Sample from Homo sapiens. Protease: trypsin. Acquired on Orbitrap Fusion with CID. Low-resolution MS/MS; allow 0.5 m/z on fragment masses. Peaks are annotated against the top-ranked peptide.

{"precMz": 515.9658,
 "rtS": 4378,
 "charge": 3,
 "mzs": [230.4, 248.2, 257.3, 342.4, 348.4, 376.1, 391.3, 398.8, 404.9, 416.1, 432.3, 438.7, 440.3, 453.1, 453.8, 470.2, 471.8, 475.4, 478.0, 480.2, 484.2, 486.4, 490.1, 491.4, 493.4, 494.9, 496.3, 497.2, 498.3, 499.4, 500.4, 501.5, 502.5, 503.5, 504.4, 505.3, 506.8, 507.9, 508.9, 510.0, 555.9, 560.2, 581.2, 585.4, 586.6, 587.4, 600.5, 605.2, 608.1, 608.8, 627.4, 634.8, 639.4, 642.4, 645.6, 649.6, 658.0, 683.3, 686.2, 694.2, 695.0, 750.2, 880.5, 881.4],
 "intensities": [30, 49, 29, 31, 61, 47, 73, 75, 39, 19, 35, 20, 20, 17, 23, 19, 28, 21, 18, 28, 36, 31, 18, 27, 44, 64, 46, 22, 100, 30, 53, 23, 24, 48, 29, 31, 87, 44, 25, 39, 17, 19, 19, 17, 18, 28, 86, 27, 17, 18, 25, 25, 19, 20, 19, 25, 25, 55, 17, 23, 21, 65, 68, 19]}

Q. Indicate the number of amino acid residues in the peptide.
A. Peptide length = 10 residues.

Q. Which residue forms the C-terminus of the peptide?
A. R = arginine.

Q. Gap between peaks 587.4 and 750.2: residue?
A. The peaks are 162.8 apart, matching tyrosine (Y) with residue mass 163.1.

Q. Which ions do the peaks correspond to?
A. y3 at 416.1 | y4^2 at 257.3 | y5 at 683.3 | y5^2 at 342.4 | y6^2 at 398.8 | y7^2 at 480.2 | b3 at 587.4 | b4 at 750.2 | b5^2 at 432.3 | parent-H2O^3 at 510.0

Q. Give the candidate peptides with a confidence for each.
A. (tmt)-EDLYLK(ac)PIQR 95%

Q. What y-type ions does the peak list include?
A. y3, y4, y5, y6 and y7.

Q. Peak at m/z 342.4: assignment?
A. The peak at m/z 342.4 is y5^2: the last 5 residues (KPIQR), charge 2+.

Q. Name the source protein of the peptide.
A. Elongation factor 2 (EEF2, P13639), residues 440 to 449.